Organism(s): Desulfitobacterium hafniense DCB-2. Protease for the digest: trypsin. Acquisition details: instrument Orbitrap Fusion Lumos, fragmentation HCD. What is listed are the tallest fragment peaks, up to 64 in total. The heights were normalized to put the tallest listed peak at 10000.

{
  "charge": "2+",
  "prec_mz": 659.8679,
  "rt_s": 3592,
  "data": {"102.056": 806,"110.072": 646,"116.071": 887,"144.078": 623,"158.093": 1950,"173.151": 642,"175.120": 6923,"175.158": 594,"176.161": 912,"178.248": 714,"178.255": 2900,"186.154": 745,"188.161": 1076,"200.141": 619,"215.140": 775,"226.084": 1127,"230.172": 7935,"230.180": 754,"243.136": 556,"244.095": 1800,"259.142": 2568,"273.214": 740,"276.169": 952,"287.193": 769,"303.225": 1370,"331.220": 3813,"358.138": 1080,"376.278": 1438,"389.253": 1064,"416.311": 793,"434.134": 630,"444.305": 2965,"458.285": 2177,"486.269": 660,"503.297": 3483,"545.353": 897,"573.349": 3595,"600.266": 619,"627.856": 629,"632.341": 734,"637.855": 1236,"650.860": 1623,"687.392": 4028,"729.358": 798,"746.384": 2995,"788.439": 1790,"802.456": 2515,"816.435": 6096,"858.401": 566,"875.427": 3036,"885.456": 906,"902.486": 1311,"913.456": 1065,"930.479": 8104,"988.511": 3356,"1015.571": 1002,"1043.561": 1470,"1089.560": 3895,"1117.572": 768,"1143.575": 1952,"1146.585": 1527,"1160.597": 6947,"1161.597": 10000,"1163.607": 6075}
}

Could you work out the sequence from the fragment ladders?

Precursor m/z 659.8679 at 2+ works out to 1317.721 Da neutral mass.

y-ion ladder, read starting at the C-terminus, from H2O plus a proton (19.018):
y1 175.120: +156.102 = R
y2 276.169: +101.049 = T
y3 389.253: +113.084 = L/I
y4 503.297: +114.044 = N
y5 632.341: +129.044 = E
y6 746.384: +114.043 = N
y7 875.427: +129.043 = E
y8 988.511: +113.084 = L/I
Remaining mass between the last y ion and MH+: 330.22 = T with the terminal +229.16

b ions in order from the N-terminus, measured from a proton (1.007):
b1 331.220: +330.213 = T with the terminal +229.16
b2 444.305: +113.085 = L/I
b3 573.349: +129.044 = E
b4 687.392: +114.043 = N
b5 816.435: +129.043 = E
b6 930.479: +114.044 = N
b7 1043.561: +113.082 = L/I
Last b ion to whole peptide (MH+, less water): 257.16 = possibly R + T (order not shown)

The match is the peptide [TMT6plex]-TIENENITR. Its calculated mass is 1317.709 Da. The masses do not tell L from I, so that choice is not read from the ladders.

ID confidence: confident
Peaks accounted for: y1 = 175.120, y2 = 276.169, y3 = 389.253, y4 = 503.297, y5 = 632.341, y6 = 746.384, y7 = 875.427, y8 = 988.511, b1 = 331.220, b2 = 444.305, b3 = 573.349, b4 = 687.392, b5 = 816.435, b6 = 930.479, b7 = 1043.561, y1-NH3 = 158.093, y2-NH3 = 259.142, y4-NH3 = 486.269, y6-NH3 = 729.358, y7-NH3 = 858.401, b6-NH3 = 913.456, a1 = 303.225, a2 = 416.311, a3 = 545.353, a5 = 788.439, a6 = 902.486, a7 = 1015.571, p-H2O²⁺ = 650.860, int. IT = 215.140, int. EN-H2O = 226.084, int. IE = 243.136, int. EN = 244.095, int. NEN = 358.138, immonium E = 102.056, whole tag = 230.172